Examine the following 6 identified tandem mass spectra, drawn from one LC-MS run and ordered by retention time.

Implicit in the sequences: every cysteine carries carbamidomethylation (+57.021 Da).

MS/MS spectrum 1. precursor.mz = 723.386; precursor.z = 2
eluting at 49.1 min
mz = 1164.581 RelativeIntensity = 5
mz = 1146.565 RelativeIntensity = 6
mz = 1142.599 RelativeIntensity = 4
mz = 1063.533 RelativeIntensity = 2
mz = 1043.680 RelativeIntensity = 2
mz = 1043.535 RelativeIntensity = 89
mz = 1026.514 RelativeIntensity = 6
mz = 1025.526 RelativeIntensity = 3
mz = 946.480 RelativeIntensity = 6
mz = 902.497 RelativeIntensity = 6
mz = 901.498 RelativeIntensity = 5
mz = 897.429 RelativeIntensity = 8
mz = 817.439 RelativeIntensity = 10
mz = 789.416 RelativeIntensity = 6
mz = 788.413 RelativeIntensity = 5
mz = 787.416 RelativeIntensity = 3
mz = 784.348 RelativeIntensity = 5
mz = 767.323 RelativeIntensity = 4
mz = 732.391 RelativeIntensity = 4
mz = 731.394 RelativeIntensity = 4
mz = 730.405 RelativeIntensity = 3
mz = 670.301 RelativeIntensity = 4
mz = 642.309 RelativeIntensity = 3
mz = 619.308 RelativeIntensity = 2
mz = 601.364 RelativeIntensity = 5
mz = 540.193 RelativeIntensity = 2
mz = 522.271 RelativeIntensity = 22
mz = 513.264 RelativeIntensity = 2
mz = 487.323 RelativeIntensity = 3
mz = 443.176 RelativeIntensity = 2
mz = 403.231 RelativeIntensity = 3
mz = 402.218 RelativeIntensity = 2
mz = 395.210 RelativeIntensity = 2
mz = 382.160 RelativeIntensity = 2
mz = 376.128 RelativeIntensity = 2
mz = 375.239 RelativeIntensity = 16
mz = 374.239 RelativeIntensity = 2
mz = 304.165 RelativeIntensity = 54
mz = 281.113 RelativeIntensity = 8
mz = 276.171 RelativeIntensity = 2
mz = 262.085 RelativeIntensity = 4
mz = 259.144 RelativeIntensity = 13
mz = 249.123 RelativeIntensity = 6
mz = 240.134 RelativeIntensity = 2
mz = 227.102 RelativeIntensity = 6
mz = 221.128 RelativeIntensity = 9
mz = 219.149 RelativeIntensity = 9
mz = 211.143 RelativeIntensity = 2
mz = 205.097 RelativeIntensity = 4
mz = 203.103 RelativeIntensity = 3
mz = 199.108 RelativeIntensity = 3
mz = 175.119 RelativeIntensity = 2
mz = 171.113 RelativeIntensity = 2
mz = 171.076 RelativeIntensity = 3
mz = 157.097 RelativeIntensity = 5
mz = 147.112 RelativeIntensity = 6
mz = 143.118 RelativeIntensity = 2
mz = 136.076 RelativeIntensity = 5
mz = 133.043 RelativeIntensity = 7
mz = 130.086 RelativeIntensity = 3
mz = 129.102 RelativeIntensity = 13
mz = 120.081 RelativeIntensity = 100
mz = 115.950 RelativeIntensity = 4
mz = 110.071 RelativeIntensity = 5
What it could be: {"VGFVPESENLNIK": "99%"}
Modifications: none | Formula: C65H104N16O21
Peak identities: 120.081 immonium F, 1043.535 y(9), 304.165 b(3), 522.271 y(9)++, 375.239 a(4), 129.102 a(2), 817.439 y(7), 946.480 y(8), 227.102 int. PE, 147.112 y(1), 1026.514 y(9)-NH3, 601.364 y(5), 157.097 b(2), 670.301 int. PESENL, 205.097 int. GF, 1142.599 y(10), 730.405 y(6), 403.231 b(4), 199.108 int. PE-CO, 130.086 y(1)-NH3, 487.323 y(4), 1025.526 y(9)-H2O, 443.176 int. PESE, 276.171 a(3), 513.264 y(9)-H2O++, 374.239 y(3)

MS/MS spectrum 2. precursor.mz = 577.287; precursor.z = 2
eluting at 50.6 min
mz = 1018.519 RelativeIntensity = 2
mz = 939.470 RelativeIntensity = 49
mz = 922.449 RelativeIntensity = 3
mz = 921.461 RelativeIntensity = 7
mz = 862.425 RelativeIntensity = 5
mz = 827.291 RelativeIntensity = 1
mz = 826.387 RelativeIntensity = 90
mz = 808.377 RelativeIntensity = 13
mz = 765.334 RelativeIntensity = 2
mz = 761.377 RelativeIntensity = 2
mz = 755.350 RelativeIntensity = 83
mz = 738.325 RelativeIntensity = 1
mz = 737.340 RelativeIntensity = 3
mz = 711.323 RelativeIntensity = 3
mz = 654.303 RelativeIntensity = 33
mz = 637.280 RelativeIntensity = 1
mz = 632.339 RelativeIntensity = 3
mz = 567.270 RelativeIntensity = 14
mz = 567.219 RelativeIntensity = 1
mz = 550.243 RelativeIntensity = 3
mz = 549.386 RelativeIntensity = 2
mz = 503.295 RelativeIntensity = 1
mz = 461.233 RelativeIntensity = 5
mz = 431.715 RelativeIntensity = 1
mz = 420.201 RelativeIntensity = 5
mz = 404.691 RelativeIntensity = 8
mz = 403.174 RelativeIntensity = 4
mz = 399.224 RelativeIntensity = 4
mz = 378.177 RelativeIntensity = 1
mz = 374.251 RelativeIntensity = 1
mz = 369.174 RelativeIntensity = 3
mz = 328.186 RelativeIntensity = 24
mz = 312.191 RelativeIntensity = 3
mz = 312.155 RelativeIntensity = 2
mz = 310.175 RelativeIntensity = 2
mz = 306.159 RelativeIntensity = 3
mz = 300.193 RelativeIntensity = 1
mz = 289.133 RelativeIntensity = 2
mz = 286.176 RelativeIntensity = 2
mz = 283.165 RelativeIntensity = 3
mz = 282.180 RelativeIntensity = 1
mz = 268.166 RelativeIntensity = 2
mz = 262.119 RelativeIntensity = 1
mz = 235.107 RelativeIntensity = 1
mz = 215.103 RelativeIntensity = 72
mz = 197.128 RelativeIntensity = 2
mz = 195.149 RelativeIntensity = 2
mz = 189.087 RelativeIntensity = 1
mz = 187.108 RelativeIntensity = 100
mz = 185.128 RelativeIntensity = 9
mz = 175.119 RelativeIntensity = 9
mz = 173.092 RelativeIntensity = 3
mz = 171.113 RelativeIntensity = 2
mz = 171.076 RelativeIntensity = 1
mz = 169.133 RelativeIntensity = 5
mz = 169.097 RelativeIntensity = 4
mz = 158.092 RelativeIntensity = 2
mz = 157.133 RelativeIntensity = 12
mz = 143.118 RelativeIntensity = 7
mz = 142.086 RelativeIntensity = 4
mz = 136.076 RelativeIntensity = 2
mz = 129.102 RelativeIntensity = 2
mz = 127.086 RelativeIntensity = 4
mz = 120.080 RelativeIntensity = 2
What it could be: {"DVLATSFNMR": "99%"}
Modifications: none | Formula: C49H80N14O16S
Peak identities: 187.108 a(2), 826.387 y(7), 755.350 y(6), 215.103 b(2), 939.470 y(8), 654.303 y(5), 328.186 b(3), 567.270 y(4), 808.377 y(7)-H2O, 157.133 int. LA-CO, 185.128 int. LA, 175.119 y(1), 404.691 y(7)-H2O++, 921.461 y(8)-H2O, 461.233 y(8)-H2O++, 420.201 y(3), 399.224 b(4), 403.174 y(3)-NH3, 922.449 y(8)-NH3, 369.174 y(6)-H2O++, 737.340 y(6)-H2O, 306.159 y(2), 173.092 int. AT, 550.243 y(4)-NH3, 289.133 y(2)-NH3, 310.175 b(3)-H2O, 120.080 immonium F, 158.092 y(1)-NH3, 286.176 int. LAT, 268.166 int. LAT-H2O, 738.325 y(6)-NH3, 378.177 y(6)++, 189.087 int. TS, 262.119 int. FN, 300.193 a(3), 171.076 int. TS-H2O, 637.280 y(5)-NH3, 235.107 int. SF

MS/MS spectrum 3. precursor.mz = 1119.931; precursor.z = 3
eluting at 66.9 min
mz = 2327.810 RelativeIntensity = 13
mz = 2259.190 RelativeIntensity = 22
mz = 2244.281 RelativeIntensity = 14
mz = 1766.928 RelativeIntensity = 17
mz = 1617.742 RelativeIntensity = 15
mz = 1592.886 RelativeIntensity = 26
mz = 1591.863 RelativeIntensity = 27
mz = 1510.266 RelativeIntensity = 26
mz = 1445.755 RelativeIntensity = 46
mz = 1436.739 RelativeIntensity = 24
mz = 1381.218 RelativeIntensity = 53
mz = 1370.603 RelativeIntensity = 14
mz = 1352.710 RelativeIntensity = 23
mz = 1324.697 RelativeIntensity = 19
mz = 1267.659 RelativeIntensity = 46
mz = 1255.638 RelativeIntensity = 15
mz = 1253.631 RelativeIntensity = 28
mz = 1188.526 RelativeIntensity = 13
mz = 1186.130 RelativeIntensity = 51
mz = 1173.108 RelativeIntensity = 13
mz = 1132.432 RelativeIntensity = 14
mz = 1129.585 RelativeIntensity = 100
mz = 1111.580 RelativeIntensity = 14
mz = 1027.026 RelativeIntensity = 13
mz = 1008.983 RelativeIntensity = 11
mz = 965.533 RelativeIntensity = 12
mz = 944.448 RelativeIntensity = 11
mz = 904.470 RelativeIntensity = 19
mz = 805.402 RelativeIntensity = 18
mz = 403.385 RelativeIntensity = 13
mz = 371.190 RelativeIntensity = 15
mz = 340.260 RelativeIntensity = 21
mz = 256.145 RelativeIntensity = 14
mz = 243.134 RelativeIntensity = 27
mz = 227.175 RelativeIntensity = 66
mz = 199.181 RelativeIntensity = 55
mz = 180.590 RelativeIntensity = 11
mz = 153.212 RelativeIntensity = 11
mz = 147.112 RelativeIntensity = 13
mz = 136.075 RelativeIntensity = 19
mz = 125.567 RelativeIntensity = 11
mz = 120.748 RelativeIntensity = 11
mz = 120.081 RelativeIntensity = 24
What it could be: {"LIIEQGGLYLPTFFSSPKISYVVQGMGISGR": "90%"}
Modifications: none | Formula: C156H245N37O43S
Peak identities: 1129.585 y(21)++, 227.175 b(2), 199.181 a(2), 1381.218 y(26)++, 1186.130 y(22)++, 1267.659 y(23)++, 1253.631 y(12), 243.134 int. IE, 1591.863 y(15), 1592.886 b(14), 1436.739 y(27)-NH3++, 120.081 immonium F, 1352.710 y(25)++, 340.260 b(3), 904.470 y(9), 136.075 immonium Y, 805.402 y(8), 1766.928 b(16), 371.190 int. IEQ

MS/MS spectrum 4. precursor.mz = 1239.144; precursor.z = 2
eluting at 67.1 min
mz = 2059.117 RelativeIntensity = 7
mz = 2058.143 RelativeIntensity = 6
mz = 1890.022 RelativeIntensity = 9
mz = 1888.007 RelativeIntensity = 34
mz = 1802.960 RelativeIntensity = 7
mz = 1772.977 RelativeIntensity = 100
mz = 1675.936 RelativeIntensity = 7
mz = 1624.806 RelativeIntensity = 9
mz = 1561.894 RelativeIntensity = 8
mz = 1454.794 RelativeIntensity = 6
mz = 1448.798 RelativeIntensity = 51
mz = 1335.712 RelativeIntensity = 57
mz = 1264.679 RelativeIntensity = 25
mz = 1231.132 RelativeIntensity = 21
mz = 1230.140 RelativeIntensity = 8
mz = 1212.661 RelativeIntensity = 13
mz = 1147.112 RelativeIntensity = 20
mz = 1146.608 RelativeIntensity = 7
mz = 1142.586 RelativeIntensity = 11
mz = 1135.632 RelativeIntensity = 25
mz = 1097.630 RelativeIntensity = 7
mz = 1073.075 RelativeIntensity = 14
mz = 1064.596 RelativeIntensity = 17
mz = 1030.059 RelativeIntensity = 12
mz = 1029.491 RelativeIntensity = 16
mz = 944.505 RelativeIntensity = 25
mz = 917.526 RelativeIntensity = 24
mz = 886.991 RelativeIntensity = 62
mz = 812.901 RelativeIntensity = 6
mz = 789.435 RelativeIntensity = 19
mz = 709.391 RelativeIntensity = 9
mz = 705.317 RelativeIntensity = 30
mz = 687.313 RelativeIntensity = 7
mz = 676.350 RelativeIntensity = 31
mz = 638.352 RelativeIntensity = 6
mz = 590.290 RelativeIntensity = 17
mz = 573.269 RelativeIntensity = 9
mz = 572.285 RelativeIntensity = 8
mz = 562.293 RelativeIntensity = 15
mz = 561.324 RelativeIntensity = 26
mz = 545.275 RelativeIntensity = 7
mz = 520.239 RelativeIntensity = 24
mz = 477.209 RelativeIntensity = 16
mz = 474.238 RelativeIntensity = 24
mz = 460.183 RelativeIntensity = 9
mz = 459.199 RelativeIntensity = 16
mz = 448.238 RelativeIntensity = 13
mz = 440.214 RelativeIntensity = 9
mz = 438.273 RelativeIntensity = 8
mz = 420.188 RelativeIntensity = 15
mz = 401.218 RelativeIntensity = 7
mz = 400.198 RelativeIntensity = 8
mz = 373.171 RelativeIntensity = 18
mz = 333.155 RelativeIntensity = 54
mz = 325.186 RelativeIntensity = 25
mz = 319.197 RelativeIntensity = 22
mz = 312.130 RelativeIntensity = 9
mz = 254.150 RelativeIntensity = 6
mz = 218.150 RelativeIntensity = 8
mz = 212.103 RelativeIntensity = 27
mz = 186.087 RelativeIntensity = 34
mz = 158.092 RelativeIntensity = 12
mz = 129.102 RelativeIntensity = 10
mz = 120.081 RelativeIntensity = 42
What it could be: {"NAFSGIDPNIIAEAFKIDIETAK": "99%"}
Modifications: none | Formula: C112H177N27O36 | Taxon: Brassica napus
Peak identities: 1772.977 y(16), 886.991 y(16)++, 1335.712 y(12), 333.155 b(3), 1448.798 y(13), 120.081 immonium F, 1888.007 y(17), 186.087 b(2), 676.350 y(6), 705.317 b(7), 212.103 int. PN, 561.324 y(5), 1135.632 y(10), 944.505 y(17)++, 1264.679 y(11), 325.186 int. PNI, 917.526 y(8), 319.197 y(3), 789.435 y(7), 373.171 int. SGID, 1064.596 y(9), 590.290 b(6), 459.199 b(5)-H2O, 477.209 b(5), 1029.491 b(10), 420.188 b(4), 1073.075 y(20)++, 448.238 y(4), 158.092 a(2), 1142.586 b(11), 129.102 y(1)-H2O, 573.269 b(6)-NH3, 460.183 b(5)-NH3, 440.214 int. IDPN, 572.285 b(6)-H2O, 1561.894 y(14), 218.150 y(2), 1230.140 precursor-H2O++, 438.273 int. PNII, 1675.936 y(15), 687.313 b(7)-H2O, 1146.608 y(21)++, 638.352 int. PNIIAE

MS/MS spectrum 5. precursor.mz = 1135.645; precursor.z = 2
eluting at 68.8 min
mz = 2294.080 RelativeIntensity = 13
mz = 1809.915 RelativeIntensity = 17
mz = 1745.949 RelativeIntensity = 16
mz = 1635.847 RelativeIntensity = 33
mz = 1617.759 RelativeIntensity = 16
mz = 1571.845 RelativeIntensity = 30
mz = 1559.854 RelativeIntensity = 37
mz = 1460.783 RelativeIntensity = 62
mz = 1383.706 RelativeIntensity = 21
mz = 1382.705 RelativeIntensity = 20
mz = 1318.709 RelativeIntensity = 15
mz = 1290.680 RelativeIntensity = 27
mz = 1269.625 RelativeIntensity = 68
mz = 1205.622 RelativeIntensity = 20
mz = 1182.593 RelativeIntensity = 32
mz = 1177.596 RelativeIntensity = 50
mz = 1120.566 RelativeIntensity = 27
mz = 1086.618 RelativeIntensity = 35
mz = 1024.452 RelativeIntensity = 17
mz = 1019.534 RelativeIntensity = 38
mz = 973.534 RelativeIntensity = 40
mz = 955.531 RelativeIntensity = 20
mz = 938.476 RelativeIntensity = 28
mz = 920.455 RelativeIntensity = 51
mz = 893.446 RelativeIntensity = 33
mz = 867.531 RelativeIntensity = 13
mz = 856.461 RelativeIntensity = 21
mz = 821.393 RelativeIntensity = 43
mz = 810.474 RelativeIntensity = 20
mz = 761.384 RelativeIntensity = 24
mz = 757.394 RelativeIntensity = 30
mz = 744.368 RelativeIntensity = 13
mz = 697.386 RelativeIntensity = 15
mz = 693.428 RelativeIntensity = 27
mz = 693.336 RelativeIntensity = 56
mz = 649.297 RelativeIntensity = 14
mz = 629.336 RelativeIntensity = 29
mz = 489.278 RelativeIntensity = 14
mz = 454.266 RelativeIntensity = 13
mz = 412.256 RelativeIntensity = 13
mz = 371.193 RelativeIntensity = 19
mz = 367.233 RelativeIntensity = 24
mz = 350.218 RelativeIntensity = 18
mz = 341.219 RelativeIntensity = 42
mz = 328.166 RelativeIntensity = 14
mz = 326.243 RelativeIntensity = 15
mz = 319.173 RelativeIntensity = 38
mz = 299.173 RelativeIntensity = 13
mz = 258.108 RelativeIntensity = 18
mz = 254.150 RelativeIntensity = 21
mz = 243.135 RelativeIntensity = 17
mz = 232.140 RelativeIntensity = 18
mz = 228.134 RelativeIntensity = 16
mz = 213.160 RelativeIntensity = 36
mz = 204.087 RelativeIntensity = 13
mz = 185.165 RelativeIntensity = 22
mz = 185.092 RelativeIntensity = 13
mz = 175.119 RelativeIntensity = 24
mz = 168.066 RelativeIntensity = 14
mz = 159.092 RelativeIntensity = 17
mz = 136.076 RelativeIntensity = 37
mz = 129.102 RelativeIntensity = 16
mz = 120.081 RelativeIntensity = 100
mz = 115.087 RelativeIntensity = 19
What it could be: {"IINIASVVGLIGNIGQANYAAAK": "90%"}
Modifications: none | Formula: C102H172N28O30
Peak identities: 1460.783 y(15), 1177.596 y(12), 341.219 b(3), 1559.854 y(16), 136.076 immonium Y, 893.446 y(9), 1120.566 y(11), 693.428 b(7)-H2O, 1290.680 y(13), 129.102 y(1)-H2O, 1745.949 y(18), 299.173 int. NIA, 867.531 b(9), 412.256 int. INIA

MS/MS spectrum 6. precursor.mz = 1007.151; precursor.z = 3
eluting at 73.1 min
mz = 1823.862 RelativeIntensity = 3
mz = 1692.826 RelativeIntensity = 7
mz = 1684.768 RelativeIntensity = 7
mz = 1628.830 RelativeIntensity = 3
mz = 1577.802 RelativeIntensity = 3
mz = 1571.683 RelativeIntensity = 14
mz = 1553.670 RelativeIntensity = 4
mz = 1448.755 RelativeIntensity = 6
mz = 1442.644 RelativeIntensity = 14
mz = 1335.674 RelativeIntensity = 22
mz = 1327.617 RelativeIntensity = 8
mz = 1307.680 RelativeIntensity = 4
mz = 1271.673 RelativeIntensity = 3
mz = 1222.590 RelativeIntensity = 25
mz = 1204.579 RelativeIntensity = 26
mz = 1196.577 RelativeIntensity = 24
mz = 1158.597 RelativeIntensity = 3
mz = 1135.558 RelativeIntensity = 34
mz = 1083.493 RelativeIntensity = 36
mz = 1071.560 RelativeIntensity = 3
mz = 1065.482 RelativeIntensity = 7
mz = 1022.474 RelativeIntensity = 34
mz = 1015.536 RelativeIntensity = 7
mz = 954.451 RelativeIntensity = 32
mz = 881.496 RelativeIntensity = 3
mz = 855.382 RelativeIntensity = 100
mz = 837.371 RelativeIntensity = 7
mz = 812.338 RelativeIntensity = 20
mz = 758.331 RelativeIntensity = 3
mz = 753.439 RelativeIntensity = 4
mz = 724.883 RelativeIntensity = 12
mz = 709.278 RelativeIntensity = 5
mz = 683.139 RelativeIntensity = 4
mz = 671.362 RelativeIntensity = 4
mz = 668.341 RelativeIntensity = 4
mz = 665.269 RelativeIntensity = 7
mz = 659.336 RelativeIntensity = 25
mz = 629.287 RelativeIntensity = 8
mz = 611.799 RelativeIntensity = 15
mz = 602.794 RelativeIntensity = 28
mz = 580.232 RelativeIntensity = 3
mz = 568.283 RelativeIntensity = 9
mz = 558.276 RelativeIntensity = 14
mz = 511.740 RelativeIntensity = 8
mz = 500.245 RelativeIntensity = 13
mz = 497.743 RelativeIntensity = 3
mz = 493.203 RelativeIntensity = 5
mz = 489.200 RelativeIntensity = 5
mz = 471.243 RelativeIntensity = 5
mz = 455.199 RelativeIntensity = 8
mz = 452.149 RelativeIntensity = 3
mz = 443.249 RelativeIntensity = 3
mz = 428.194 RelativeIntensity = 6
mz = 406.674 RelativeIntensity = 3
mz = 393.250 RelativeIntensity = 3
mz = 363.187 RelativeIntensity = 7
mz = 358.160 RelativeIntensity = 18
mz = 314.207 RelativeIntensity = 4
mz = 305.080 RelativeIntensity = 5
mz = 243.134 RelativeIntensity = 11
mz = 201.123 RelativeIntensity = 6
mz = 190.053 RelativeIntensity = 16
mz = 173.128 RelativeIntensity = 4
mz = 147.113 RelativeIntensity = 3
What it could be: {"[Acetyl]-M[Oxidation]DFGRFPIISILEDMLEVPEEHSEK": "99%"}
Modifications: acetylation on the N-terminus and oxidation on M1 | Formula: C134H207N31O44S2
Peak identities: 855.382 y(7), 1083.493 y(9), 1135.558 b(9), 1022.474 b(8), 954.451 y(8), 602.794 b(10)-H2O++, 1204.579 b(10)-H2O, 659.336 b(11)-H2O++, 1222.590 b(10), 1196.577 y(10), 1335.674 b(11), 812.338 b(6), 358.160 int. LED, 190.053 b(1), 611.799 b(10)++, 1442.644 y(12), 1571.683 y(13), 500.245 y(4), 724.883 b(12)++, 243.134 int. LE, 568.283 b(9)++, 1327.617 y(11), 629.287 y(5), 511.740 b(8)++, 455.199 b(7)++, 1065.482 y(9)-H2O, 837.371 y(7)-H2O, 665.269 b(5), 1692.826 b(14), 363.187 y(3), 1684.768 y(14), 1448.755 b(12), 201.123 int. IS, 428.194 y(7)++, 471.243 int. ILED, 489.200 int. LEDM, 305.080 b(2), 709.278 int. PEEHSE, 493.203 int. PEEH, 668.341 b(11)++, 1307.680 a(11), 314.207 int. IIS, 1553.670 y(13)-H2O, 173.128 int. IS-CO, 1071.560 b(9)-CH4SO, 1628.830 b(14)-CH4SO, 1823.862 b(15), 406.674 b(6)++, 452.149 b(3), 147.113 y(1), 1271.673 b(11)-CH4SO, 1158.597 b(10)-CH4SO, 443.249 int. SILE, 758.331 y(6), 1577.802 b(13), 580.232 int. PEEHS

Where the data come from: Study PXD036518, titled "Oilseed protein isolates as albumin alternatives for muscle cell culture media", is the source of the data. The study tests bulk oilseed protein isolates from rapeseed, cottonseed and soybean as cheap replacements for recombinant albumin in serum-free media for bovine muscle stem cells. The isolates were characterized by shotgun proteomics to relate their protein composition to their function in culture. Experimental condition: organism: Brassica napus; material: rapeseed protein isolate; extract: alkaline extraction, acid precipitation, soluble at pH 7.2, ultrafiltration 3 kDa. Digestion enzyme: trypsin. Instrument: Orbitrap Exploris 480, HCD.